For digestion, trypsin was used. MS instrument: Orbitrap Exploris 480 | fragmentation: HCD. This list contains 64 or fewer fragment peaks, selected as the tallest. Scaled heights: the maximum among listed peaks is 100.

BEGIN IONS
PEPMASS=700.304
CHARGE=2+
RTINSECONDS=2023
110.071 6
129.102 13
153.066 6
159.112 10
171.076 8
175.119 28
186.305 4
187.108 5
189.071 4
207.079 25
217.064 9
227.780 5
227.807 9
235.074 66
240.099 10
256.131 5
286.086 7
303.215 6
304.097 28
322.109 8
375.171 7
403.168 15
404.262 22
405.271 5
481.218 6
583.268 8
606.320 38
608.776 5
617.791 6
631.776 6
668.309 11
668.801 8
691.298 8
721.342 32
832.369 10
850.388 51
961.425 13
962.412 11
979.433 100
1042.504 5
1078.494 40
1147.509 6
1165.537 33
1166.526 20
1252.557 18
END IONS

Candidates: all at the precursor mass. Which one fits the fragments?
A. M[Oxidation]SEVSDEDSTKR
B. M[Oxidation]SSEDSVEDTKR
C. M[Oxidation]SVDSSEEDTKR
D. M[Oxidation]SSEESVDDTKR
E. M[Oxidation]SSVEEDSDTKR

The answer is M[Oxidation]SSVEEDSDTKR, option E. Series b and y, matched ions: 9 for A, 9 for B, 7 for C, 9 for D and 13 for E.

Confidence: 99%
Fragment annotation:
159.11 int SV-CO
171.08 b2-CH4SO
175.12 y1
187.11 int SV
207.08 a2
217.06 b2-H2O
235.07 b2
303.22 y2
304.10 b3-H2O
322.11 b3
403.17 b4-H2O
404.26 y3
481.22 y8-H2O²⁺
583.27 y10²⁺
606.32 y5
617.79 y11-H2O²⁺
668.31 prec-CH4SO²⁺
691.30 prec-H2O²⁺
721.34 y6
832.37 y7-H2O
850.39 y7
961.43 y8-H2O
962.41 y8-NH3
979.43 y8
1078.49 y9
1147.51 y10-H2O
1165.54 y10
1252.56 y11